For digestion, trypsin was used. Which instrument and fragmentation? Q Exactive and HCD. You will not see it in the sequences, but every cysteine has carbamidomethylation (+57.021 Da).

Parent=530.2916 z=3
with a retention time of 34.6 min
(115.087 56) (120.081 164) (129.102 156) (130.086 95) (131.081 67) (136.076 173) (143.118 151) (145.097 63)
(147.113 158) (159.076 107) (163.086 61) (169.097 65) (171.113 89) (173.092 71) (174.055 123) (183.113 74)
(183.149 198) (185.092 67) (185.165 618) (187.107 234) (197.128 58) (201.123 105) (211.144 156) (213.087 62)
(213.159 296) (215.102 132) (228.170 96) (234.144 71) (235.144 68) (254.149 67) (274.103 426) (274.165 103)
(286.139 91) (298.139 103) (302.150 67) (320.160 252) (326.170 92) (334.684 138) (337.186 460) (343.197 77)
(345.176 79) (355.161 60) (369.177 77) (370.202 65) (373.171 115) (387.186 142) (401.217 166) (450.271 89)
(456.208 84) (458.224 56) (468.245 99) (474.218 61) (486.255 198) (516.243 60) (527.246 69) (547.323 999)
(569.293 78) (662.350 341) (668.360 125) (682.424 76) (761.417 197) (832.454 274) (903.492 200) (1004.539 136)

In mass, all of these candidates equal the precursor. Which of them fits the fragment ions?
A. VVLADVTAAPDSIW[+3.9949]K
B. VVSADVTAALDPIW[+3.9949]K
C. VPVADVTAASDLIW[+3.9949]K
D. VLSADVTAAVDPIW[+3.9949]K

Select D (VLSADVTAAVDPIW[+3.9949]K). How many b and y ions does each candidate match? 4 for A, 7 for B, 5 for C and 13 for D.

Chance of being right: 0.90
Interpreted peaks:
y1 147.113
y2 337.186
y2++ 169.097
y3 450.271
y4 547.323
y4++ 274.165
y5 662.350
y6 761.417
y7 832.454
y8 903.492
y9 1004.539
b2 213.159
b5 486.255
y1-H2O 129.102
y1-NH3 130.086
y2-NH3 320.160
b5-H2O 468.245
b7-H2O 668.360
a2 185.165
internal SA-CO 131.081
internal AV-CO 143.118
internal TA-CO 145.097
internal SA 159.076
internal AV 171.113
internal TA 173.092
internal LS-H2O 183.113
internal PI-CO 183.149
internal DP-CO 185.092
internal DV-CO 187.107
internal LS 201.123
internal PI 211.144
internal DP 213.087
internal DV 215.102
internal SAD 274.103
internal ADV 286.139
internal DPI 326.170
internal VTAA 343.197
internal SADV 373.171
internal LSAD 387.186
internal PIW[+3.9949] 401.217
internal DPIW[+3.9949] 516.243